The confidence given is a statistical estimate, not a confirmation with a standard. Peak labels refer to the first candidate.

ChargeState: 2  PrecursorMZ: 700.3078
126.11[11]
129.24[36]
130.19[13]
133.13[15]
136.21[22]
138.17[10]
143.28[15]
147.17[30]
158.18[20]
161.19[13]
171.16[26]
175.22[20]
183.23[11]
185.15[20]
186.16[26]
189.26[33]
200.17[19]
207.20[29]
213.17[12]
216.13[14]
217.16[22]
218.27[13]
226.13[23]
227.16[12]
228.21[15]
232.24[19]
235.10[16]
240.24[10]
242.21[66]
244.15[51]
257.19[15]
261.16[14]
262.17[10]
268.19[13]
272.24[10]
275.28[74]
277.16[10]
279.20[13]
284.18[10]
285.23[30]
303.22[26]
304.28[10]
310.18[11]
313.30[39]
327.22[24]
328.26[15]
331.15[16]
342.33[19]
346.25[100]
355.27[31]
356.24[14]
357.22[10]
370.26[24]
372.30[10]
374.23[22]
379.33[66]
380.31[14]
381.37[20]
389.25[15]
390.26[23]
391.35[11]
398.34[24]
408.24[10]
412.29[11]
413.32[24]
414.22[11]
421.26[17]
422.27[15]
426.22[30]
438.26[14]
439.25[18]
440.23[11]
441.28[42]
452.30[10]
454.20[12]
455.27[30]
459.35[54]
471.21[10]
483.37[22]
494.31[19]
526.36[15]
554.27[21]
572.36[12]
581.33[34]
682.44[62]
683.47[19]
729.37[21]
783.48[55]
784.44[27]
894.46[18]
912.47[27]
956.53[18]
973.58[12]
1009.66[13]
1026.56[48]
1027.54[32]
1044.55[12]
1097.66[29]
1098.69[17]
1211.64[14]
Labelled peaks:
158.18  y1-17
161.19  a2
171.16  b2-18
175.22  y1
189.26  b2
232.24  y2
275.28  a3
285.23  b3-18
303.22  b3
346.25  a4
374.23  b4
379.33  y3
380.31  y3 13C
471.21  b5-17
494.31  y4
581.33  y5
682.44  y6
683.47  y6 13C
783.48  y7
784.44  y7 13C
894.46  y8-18
912.47  y8
1026.56  y9
1027.54  y9 13C
1097.66  y10
1098.69  y10 13C
1211.64  y11
Best hit: STNANETTSDFGR - 0.99
Modifications: none; Formula: C55H86N18O25; Theoretical neutral mass: 1398.6012 Da; Explained intensity: 39%; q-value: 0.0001; Protein: Retinoblastoma-like protein 1 isoform X1 (411627, A0A7M7TFD3); Taxon: Apis mellifera; Observed mass: 1398.601 Da; Residues the ladder does not order: S1-T2

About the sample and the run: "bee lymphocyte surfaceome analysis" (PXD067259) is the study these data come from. Taxonomy: Apis mellifera. Recorded for this sample: material: hemocytes; extract: cell-surface tryptic shaving peptides. Peptides were produced with trypsin as the protease. Instrument: Orbitrap Exploris 240; fragmentation: HCD. MS2 resolution: low (0.5 m/z tolerance).